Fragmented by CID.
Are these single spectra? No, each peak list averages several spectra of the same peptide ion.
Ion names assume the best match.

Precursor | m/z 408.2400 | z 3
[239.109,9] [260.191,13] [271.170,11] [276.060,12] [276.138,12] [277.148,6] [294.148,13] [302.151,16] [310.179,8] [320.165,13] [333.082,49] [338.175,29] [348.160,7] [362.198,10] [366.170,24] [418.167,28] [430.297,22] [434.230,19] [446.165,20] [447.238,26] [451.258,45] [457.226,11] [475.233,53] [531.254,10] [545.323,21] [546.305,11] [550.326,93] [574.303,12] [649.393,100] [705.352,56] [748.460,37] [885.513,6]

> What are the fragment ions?
451.258 [y3 +YLR]; 550.326 [y4 +V]; 649.393 [y5 +V]; 748.460 [y6 +V]; 885.513 [y7 +H]; 239.109 [b2 +HT]; 338.175 [b3 +V]; 475.233 [b4 +H]; 574.303 [b5 +V]; 271.170 [y2-17]; 434.230 [y3-17]; 320.165 [b3-18]; 457.226 [b4-18]; 310.179 [a3]; 447.238 [a4]; 546.305 [a5]; 277.148 [internal YL]; 362.198 [internal VVY]

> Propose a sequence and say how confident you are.
#1 HTVHVVVYLR (very strong, 99%)

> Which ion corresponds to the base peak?
You are looking at y5 at m/z 649.393, which corresponds to the last 5 residues (VVYLR), charge 1+.